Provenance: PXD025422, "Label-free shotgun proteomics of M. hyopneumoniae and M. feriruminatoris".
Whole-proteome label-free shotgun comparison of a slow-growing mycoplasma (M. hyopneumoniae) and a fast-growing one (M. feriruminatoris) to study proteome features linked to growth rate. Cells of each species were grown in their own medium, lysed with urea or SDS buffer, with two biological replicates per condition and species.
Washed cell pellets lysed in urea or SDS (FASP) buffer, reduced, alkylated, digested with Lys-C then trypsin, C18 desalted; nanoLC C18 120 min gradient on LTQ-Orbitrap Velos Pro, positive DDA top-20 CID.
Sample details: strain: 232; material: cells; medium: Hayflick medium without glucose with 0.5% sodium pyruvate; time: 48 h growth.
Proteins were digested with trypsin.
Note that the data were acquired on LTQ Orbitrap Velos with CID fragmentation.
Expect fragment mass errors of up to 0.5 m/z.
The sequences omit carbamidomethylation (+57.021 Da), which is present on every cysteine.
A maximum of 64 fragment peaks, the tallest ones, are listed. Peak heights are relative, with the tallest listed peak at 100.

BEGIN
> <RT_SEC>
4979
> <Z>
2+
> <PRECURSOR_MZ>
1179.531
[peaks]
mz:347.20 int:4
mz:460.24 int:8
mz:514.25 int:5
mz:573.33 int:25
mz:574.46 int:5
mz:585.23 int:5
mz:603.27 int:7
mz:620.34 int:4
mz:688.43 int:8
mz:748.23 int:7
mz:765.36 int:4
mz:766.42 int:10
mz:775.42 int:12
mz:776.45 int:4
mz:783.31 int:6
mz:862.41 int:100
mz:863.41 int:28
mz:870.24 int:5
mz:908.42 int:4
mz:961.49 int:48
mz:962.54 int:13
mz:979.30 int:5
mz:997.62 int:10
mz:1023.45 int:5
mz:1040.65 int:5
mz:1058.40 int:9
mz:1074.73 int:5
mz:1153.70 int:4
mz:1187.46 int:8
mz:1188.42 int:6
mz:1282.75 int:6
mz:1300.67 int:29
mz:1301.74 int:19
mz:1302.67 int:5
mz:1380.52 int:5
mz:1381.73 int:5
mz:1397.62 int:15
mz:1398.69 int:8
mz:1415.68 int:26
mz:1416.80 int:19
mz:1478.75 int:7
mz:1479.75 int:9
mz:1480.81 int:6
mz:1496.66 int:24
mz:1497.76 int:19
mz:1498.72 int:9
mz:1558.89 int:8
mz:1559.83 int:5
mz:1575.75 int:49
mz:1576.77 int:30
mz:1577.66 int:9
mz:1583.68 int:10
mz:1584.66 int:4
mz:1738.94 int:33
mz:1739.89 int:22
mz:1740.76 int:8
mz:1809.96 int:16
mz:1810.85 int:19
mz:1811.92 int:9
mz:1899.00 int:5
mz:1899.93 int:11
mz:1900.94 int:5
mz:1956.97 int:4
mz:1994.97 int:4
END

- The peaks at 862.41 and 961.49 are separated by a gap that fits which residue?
  A gap of 99.08 fits valine (V), residue mass 99.07.

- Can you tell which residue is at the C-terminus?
  Arginine (R).

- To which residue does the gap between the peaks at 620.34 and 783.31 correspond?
  The residue matching the gap of 162.97 is tyrosine (Y), residue mass 163.06.

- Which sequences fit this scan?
  ANESFAYCDEPIVSSDIIGDR, 0.99

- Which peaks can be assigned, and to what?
  347.20 y3+; 460.24 y4+; 573.33 y5+; 574.46 y5+ iso1; 603.27 b6-NH3+; 620.34 b6+; 688.43 y6+; 765.36 b7-H2O+; 766.42 b7-NH3+; 775.42 y7+; 776.45 y7+ iso1; 783.31 b7+; 862.41 y8+; 863.41 y8+ iso1; 961.49 y9+; 962.54 y9+ iso1; 1058.40 b9+; 1074.73 y10+; 1153.70 y11-H2O+; 1187.46 b10+; 1188.42 b10+ iso1; 1282.75 y12-H2O+; 1300.67 y12+; 1301.74 y12+ iso1; 1380.52 b12-NH3+; 1397.62 b12+; 1415.68 y13+; 1416.80 y13+ iso1; 1478.75 b13-H2O+; 1479.75 b13-NH3+; 1480.81 b13-NH3+ iso1; 1496.66 b13+; 1497.76 b13+ iso1; 1575.75 y14+; 1576.77 y14+ iso1; 1583.68 b14+; 1584.66 b14+ iso1; 1738.94 y15+; 1739.89 y15+ iso1; 1809.96 y16+; 1810.85 y16+ iso1; 1899.00 b17+; 1956.97 y17+; 1994.97 b18-NH3+

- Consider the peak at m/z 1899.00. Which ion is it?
  m/z 1899.00 is labelled b17+, which refers to the first 17 residues (ANESFAYCDEPIVSSDI), charge 1+.

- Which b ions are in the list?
  b6, b7, b9, b10, b12, b13, b14 and b17.

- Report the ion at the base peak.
  m/z 862.41 is labelled y8+, which refers to the last 8 residues (SSDIIGDR), charge 1+.